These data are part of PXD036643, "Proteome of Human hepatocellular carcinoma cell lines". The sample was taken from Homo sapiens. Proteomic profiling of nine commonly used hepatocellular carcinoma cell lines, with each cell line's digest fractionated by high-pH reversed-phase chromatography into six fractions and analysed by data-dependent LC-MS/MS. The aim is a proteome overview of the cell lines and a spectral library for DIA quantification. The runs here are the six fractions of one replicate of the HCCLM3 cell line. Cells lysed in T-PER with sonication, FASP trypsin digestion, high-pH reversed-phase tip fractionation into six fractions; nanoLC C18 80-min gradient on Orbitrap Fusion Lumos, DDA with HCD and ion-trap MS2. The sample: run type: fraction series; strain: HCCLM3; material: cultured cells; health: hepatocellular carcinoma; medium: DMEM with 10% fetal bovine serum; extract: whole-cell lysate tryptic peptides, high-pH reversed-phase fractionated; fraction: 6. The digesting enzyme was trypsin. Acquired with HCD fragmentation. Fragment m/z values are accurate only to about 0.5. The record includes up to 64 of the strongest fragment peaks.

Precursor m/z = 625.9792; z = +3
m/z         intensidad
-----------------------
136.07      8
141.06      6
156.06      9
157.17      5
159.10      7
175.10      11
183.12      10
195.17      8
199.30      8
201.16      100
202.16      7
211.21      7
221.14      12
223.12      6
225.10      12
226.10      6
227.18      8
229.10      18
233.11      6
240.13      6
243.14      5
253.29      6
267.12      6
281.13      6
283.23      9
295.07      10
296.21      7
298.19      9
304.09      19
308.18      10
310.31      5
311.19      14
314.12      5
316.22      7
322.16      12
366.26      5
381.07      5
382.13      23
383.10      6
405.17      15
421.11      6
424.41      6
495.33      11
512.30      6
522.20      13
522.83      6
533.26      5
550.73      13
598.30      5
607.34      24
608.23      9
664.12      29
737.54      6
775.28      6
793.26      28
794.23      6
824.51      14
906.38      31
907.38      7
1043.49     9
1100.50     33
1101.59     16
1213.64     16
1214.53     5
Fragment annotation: 175.10 = y1; 201.16 = a2; 229.10 = b2; 298.19 = b3-H2O; 304.09 = y5++; 316.22 = b3; 405.17 = y3; 522.20 = y9++ or a5; 550.73 = y10++; 607.34 = y5 or y11++; 664.12 = y12++; 737.54 = y13++; 775.28 = y7-H2O; 793.26 = y7; 794.23 = y7 13C; 824.51 = y15++; 906.38 = y8; 907.38 = y8 13C; 1043.49 = y9; 1100.50 = y10; 1101.59 = y10 13C; 1213.64 = y11; 1214.53 = y11 13C
Best candidate: DISSFLLGHIEGSDMVR - 0.99
Modified residues: none | Elemental formula: C81H130N22O27S | Calculated monoisotopic mass: 1874.9196 Da | Matched intensity: 57% | Cleavages seen: 12 of 16 | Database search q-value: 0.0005 | Protein match: Protein O-mannose kinase (POMK, Q9H5K3) | Location: 287-303 | Organism: Homo sapiens | Residues whose order the peaks leave open: D1-I2, E11-G12, S13-D14, M15-V16